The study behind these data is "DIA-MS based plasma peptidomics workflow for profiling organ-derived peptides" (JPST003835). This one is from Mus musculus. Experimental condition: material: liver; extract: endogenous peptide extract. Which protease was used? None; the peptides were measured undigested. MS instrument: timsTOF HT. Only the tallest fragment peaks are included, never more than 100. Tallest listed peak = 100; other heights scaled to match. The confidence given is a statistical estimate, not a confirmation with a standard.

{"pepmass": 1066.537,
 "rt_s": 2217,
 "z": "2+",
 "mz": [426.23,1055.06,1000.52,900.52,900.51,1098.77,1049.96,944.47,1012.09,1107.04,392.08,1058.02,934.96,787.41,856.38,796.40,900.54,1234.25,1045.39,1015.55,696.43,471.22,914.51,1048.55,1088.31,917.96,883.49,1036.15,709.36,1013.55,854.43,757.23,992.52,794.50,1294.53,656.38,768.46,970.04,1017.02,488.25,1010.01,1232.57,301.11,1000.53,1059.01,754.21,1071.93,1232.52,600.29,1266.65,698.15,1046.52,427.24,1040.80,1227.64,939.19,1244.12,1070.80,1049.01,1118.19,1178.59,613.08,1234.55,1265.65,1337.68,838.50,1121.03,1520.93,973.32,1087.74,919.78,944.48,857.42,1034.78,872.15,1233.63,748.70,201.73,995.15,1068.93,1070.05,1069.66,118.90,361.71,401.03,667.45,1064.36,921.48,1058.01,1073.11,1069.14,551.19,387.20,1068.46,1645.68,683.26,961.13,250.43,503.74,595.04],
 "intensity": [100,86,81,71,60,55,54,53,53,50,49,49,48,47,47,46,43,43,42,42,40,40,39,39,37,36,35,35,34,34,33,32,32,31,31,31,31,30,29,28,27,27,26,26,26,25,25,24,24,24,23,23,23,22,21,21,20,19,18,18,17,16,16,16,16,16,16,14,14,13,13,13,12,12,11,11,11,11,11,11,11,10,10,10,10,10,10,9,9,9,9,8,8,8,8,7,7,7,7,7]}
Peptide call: PSLQPWSASYDPGSAKTILN, 90%
Modifications: none; Monoisotopic mass: 2131.0586 Da; Share of listed intensity explained: 23%; Protein: Carbonic anhydrase 3 (Ca3, P16015); Taxon: Mus musculus; Precursor neutral mass: 2131.059 Da
What each peak is: 426.23 b(4) | 709.36 b(6) | 796.40 b(7) | 883.49 y(9)-17 | 900.52 y(9) | 917.96 y(17)^2+ | 934.96 b(18)-18^2+ | 1000.52 b(19)^2+ | 1015.55 y(10) | 1058.02 prec-17^2+ | 1178.59 y(11) | 1232.57 b(11) | 1265.65 y(12) | 1266.65 y(12) M+1